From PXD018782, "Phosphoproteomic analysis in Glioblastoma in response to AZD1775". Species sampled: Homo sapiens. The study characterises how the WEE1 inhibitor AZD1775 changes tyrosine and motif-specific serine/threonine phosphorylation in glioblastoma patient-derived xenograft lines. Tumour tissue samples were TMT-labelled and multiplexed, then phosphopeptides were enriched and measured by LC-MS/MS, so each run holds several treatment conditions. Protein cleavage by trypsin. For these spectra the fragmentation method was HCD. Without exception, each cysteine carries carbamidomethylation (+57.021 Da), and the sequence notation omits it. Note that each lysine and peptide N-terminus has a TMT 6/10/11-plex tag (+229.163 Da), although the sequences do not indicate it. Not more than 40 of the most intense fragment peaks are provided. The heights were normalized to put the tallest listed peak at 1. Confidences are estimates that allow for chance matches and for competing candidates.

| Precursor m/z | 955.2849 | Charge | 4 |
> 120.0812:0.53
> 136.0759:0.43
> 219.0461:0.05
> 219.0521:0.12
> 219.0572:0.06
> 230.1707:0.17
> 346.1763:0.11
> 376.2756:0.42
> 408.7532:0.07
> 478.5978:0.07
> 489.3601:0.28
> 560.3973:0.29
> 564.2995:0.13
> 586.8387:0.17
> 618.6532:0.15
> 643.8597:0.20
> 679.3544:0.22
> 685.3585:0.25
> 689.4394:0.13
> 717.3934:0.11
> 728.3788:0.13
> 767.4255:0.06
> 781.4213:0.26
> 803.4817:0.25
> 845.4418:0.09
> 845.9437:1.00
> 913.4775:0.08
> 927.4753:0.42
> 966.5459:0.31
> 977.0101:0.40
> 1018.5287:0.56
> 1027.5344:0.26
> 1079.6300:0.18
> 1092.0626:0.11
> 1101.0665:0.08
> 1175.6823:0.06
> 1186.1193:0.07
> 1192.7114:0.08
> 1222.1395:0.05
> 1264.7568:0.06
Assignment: NKDQEVNFQEYVTFLGALALIYNEALK
Estimated confidence: 99%
Modifications: only the fixed ones
Formula: C168[13C]12H280N37[15N]3O50
Calculated mass: 3817.0911 Da
Bond coverage: 19 of 26
Order not shown by the fragments: N1-D3, Q4-V6, L15-G16, A17-A19
Annotation:
- y1+, 376.2756
- y2+, 489.3601
- y3+, 560.3973
- y4+, 689.4394
- y5+, 803.4817
- y6+, 966.5459
- y7+, 1079.6300
- y8+, 1192.7114
- b3++, 408.7532
- b6++, 586.8387
- b7++, 643.8597
- b8++, 717.3934
- b9++, 781.4213
- b10++, 845.9437
- b11++, 927.4753
- b12++, 977.0101
- b13++, 1027.5344
- b14++, 1101.0665
- b16++, 1186.1193
- y8-NH3+, 1175.6823
- b13-H2O++, 1018.5287
- b14-H2O++, 1092.0626
- immonium F, 120.0812
- immonium Y, 136.0759
- cleaved tag, 230.1707